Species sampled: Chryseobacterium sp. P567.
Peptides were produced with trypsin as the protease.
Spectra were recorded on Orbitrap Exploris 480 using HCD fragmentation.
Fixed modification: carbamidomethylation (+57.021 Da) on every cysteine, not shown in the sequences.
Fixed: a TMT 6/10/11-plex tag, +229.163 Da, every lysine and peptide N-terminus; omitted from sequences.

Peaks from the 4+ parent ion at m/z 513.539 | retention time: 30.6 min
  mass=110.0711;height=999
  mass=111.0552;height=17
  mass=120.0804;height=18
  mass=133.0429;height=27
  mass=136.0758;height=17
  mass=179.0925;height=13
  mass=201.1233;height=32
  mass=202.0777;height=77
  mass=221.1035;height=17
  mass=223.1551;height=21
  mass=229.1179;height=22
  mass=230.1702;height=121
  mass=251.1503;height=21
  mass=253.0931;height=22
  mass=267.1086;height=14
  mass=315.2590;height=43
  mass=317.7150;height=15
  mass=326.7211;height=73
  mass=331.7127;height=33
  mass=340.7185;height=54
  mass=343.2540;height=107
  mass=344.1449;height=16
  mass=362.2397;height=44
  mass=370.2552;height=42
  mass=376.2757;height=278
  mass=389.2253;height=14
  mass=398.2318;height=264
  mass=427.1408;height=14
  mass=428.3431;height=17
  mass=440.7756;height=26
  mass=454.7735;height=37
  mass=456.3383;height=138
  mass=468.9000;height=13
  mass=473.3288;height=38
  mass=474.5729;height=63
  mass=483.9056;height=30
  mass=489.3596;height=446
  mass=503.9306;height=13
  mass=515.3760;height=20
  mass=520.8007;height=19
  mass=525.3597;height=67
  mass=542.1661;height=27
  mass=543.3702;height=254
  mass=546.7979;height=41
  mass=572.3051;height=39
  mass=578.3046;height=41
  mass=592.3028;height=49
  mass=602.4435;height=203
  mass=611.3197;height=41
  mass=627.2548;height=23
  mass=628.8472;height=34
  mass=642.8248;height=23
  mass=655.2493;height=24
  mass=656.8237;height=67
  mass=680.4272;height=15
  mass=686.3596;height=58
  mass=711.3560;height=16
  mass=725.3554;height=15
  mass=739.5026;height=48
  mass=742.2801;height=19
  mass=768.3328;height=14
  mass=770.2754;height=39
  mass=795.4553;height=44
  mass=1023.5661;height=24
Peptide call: IISHDIDCEHLLK [very high]
PTMs: only the fixed ones
Theoretical neutral mass: 2050.1287 Da
Explained intensity: 84%
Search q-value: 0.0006
Protein match: Universal stress protein (EU348_05550, A0A411DJZ1)
Precursor neutral mass: 2050.127 Da
Ions assigned: 110.0711 is immonium H, 489.3596 is y2, 376.2757 is y1, 398.2318 is b5²⁺, 543.3702 is b3, 602.4435 is y3, 456.3383 is b2, 230.1702 is tag ion, 343.2540 is b1, 656.8237 is b9²⁺, 525.3597 is b3-H2O, 686.3596 is y9²⁺, 340.7185 is b4²⁺, 592.3028 is b8²⁺, 739.5026 is y4, 795.4553 is b5, 315.2590 is a1, 370.2552 is y4²⁺, 572.3051 is y7²⁺, 454.7735 is b6²⁺, 628.8472 is y8²⁺, 331.7127 is b4-H2O²⁺, 201.1233 is internal IS, 483.9056 is b10³⁺, 542.1661 is internal DCEH, 133.0429 is immonium C(cam), 1023.5661 is b7, 229.1179 is internal DI, 253.0931 is internal HD, 251.1503 is internal HL, 223.1551 is internal HL-CO, 515.3760 is a3, 428.3431 is a2, 344.1449 is internal DID, 680.4272 is b4, 725.3554 is b10²⁺, 389.2253 is b5-H2O²⁺, 427.1408 is internal CEH, 267.1086 is internal EH